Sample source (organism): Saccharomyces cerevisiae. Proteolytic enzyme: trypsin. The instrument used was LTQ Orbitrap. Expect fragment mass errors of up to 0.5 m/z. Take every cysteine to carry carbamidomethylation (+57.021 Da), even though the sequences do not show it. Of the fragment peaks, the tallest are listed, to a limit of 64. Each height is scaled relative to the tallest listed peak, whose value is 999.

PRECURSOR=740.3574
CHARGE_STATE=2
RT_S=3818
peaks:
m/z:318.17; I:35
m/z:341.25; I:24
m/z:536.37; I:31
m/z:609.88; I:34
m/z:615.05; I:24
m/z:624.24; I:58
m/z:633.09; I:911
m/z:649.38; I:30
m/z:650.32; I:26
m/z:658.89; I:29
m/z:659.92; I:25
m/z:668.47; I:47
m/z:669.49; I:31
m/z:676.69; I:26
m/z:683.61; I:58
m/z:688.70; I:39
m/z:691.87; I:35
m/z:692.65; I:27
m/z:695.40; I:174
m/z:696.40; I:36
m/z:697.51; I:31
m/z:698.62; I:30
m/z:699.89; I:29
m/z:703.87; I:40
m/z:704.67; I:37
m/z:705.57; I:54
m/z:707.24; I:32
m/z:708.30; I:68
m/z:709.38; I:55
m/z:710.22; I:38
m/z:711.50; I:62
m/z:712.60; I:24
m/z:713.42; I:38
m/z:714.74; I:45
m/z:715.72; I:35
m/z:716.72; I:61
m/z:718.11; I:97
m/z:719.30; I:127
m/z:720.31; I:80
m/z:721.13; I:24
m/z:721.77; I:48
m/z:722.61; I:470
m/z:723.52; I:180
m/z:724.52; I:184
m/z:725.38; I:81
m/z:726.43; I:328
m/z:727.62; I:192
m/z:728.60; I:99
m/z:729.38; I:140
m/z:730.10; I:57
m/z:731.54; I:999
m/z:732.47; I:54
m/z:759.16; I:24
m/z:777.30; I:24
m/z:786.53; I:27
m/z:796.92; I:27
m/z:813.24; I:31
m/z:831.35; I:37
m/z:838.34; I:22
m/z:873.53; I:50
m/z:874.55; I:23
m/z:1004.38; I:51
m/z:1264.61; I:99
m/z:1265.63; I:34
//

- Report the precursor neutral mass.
  Multiplying (m/z − 1.00728) by 2 gives a neutral mass of 1478.700 Da.

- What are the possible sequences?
  1) NTPYMSHLFAGNK, 99%

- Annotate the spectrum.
  y3: 318.17
y5: 536.37
y11 2+: 633.09
y6: 649.38
precursor-H2O 2+: 731.54
y7: 786.53
b7-H2O: 813.24
b7: 831.35
y8: 873.53
y8 isotope: 874.55
y9: 1004.38
y11: 1264.61
y11 isotope: 1265.63